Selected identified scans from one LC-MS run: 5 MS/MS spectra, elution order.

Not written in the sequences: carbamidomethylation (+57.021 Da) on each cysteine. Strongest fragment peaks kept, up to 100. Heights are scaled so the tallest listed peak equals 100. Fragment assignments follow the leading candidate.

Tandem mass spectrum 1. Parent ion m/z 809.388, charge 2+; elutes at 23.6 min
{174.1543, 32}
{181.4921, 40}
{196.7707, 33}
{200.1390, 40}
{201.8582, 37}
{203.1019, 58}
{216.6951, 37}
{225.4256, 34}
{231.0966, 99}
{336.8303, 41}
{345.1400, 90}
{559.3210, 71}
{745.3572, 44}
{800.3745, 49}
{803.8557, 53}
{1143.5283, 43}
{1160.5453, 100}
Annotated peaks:
- y10, 1160.5453
- b2, 231.0966
- b3, 345.1400
- y5, 559.3210
- a2, 203.1019
- precursor-H2O++, 800.3745
- y10-NH3, 1143.5283
- y2-H2O, 200.1390
Top hit: TENLNDDEKLNNAK
Match confidence: high
Protein's organism: Homo sapiens

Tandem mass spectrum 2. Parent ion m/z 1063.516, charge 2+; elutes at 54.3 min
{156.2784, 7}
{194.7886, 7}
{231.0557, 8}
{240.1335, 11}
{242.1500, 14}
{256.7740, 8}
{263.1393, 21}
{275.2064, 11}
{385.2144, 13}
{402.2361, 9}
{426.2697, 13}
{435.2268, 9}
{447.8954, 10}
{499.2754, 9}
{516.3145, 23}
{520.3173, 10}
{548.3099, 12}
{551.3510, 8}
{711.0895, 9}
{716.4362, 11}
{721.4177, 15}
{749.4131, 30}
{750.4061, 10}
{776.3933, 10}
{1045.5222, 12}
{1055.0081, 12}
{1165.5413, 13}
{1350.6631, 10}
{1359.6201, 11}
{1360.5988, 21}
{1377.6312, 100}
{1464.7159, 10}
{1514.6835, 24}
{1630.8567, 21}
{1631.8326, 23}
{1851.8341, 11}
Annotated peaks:
- y11, 1377.6312
- b6, 749.4131
- y12, 1514.6835
- y11-NH3, 1360.5988
- a6, 721.4177
- internal LQ, 242.1500
- b4, 426.2697
- y9, 1165.5413
- precursor-NH3++, 1055.0081
- y2, 275.2064
- y11-H2O, 1359.6201
- b15, 1851.8341
- b11, 1350.6631
- b12, 1464.7159
- y6, 776.3933
Top hit: LALQWHPDNFQNEEEKK
Match confidence: high
Protein's organism: Homo sapiens

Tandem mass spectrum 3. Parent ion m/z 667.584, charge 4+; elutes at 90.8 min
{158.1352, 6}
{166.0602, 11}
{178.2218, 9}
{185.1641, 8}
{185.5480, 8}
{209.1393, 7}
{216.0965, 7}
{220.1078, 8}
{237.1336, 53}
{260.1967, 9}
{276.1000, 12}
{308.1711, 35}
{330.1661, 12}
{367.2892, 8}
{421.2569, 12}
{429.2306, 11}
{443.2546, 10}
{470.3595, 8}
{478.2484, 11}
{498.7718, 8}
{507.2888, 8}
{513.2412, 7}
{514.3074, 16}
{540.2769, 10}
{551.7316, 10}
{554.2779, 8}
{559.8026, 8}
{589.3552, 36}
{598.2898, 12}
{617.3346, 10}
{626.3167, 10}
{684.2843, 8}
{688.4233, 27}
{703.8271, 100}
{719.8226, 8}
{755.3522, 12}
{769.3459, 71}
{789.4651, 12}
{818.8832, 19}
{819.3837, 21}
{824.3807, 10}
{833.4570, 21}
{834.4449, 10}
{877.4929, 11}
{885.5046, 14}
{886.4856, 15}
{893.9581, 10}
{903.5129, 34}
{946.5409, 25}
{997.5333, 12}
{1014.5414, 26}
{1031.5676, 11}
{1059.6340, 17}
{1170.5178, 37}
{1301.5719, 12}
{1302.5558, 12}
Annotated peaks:
- b12++, 703.8271
- b13++, 769.3459
- b2, 237.1336
- y5, 589.3552
- b3, 308.1711
- y8, 903.5129
- y6, 688.4233
- y9-NH3, 1014.5414
- b14++ isotope, 819.3837
- b14++, 818.8832
- y8-NH3, 886.4856
- y8-H2O, 885.5046
- b4, 421.2569
- internal SEL, 330.1661
- y7, 789.4651
- internal VSEL, 429.2306
- y9, 1031.5676
- b7, 824.3807
- y8-H2O++, 443.2546
- b9++, 540.2769
- y2, 260.1967
- y9-H2O++, 507.2888
- a2, 209.1393
- internal NT, 216.0965
- b13+++, 513.2412
Top hit: VHAIQCDVRDPDMVQNTVSELIK
Match confidence: very high
Protein's organism: Homo sapiens
Likely interfering peptide: M(+15.99)QLLEIITTEK, 2+, precursor 667.86. Ions: b2 276.1000, y4 478.2484, y7 833.4570, y8 946.5409, y9 1059.6340

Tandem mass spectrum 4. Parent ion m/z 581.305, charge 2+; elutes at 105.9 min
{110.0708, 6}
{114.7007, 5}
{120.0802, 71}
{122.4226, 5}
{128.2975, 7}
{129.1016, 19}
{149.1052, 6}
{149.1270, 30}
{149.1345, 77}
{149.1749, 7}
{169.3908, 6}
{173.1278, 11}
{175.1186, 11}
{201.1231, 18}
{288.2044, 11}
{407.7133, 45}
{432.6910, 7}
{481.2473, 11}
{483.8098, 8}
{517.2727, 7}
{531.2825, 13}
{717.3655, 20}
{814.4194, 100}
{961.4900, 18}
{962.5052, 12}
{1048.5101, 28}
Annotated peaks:
- y6, 814.4194
- immonium F, 120.0802
- y6++, 407.7133
- y8, 1048.5101
- y5, 717.3655
- b2, 201.1231
- y7, 961.4900
- y4, 531.2825
- y1, 175.1186
- y2, 288.2044
- a2, 173.1278
- y7++, 481.2473
Top hit: ISFPWNEIR
Match confidence: very high
Protein's organism: Homo sapiens

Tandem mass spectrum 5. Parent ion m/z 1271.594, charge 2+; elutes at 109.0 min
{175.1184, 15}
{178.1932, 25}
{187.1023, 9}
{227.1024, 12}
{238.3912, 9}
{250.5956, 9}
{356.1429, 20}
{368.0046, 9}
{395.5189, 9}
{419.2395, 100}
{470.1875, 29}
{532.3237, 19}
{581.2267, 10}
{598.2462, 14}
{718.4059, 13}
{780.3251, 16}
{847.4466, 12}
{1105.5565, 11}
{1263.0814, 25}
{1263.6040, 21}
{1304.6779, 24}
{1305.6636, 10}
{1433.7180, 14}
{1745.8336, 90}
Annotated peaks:
- y3, 419.2395
- y14, 1745.8336
- internal PEEN, 470.1875
- precursor-NH3++, 1263.0814
- y10, 1304.6779
- internal PEE, 356.1429
- y4, 532.3237
- b7-NH3, 780.3251
- y1, 175.1184
- internal PEENQ, 598.2462
- y11, 1433.7180
- y5, 718.4059
- y6, 847.4466
- internal PE, 227.1024
Top hit: QAPEENQPTNESLQEEWIPFR
Match confidence: high
Protein's organism: Homo sapiens

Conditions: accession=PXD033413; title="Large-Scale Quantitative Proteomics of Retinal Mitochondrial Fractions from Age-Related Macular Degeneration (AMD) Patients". Biological source: Homo sapiens. Experimental condition: material: retinal pigment epithelium, organelle-enriched fraction; clinical group: early AMD (Minnesota Grading System stage 2). Digestion was done with trypsin. MS/MS acquired on Orbitrap Fusion Lumos.